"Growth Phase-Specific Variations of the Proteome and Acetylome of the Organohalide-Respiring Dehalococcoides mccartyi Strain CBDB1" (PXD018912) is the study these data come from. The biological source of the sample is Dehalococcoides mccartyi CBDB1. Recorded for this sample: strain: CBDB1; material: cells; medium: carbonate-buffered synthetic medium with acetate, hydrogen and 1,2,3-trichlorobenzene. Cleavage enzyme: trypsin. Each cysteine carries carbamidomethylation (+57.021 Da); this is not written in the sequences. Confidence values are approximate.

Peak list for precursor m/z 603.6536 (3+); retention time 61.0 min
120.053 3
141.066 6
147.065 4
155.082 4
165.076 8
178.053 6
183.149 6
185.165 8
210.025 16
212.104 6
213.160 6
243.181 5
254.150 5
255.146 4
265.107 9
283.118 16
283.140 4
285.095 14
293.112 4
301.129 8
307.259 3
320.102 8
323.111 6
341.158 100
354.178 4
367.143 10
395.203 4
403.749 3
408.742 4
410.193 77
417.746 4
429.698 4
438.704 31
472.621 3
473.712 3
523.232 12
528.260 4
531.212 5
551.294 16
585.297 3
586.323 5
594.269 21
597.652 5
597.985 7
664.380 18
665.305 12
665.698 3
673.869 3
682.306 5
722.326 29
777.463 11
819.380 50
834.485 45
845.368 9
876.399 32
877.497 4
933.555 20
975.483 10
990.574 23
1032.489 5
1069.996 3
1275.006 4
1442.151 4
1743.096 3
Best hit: TGVHGVIIGVGPGAACTSR (0.99)
Mods: only the fixed ones
Precursor error: +1.5 ppm
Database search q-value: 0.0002
Protein: IMP dehydrogenase family protein (cbdbA329, A0A916KLT5)
Residues: 205-223
Annotation: 141.066 [b2-H2O]; 155.082 [internal GP]; 185.165 [internal VI-CO]; 212.104 [internal GPG]; 213.160 [internal VI]; 254.150 [internal VGP]; 283.140 [internal GPGA]; 395.203 [b4]; 408.742 [b9-H2O²⁺]; 410.193 [y8²⁺]; 417.746 [b9²⁺]; 429.698 [y9-H2O²⁺]; 438.704 [y9²⁺]; 523.232 [y4]; 551.294 [b6]; 594.269 [y5]; 597.652 [precursor-H2O³⁺]; 597.985 [precursor-H2O³⁺ isotope]; 664.380 [b7]; 665.305 [y6]; 722.326 [y7]; 777.463 [b8]; 819.380 [y8]; 834.485 [b9]; 876.399 [y9]; 933.555 [b10]; 990.574 [b11]; 1032.489 [y11]